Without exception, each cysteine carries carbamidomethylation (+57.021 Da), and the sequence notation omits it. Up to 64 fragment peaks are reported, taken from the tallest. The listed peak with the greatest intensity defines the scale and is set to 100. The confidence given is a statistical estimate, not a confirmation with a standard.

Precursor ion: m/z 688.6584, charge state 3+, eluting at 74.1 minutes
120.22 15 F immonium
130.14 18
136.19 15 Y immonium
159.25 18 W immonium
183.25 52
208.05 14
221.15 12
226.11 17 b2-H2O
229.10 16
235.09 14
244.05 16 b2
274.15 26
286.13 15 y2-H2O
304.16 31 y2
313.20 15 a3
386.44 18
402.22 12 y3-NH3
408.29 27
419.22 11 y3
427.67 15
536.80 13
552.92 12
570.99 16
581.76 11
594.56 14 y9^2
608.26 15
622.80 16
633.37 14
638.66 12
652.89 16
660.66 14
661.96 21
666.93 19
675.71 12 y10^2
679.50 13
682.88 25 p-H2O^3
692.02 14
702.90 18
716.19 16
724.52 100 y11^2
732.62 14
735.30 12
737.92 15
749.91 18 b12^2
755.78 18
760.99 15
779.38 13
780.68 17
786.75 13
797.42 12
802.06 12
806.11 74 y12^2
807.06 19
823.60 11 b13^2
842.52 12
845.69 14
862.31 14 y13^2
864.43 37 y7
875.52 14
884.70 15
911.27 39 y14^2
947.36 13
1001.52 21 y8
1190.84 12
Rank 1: ENPIYPYWHQIGFDER, 0.99
Mods: none
Formula: C97H130N24O27
Calculated mass: 2062.9537 Da
Share of listed intensity explained: 44%
Cleavages seen: 11 of 15
Precursor neutral mass: 2062.953 Da
Order not fixed by the main ion series: E1-N2, Q10-G12, E15-R16

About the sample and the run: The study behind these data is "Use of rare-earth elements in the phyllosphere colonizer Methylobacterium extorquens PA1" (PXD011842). The sample was sourced from Methylorubrum extorquens PA1. Conditions of this sample: strain: PA1; material: bacterial cells. The enzyme used for digestion was trypsin. The mass spectrometer used was Orbitrap Fusion, with HCD as the fragmentation method. Fragment masses are of low resolution, good to about 0.5 m/z.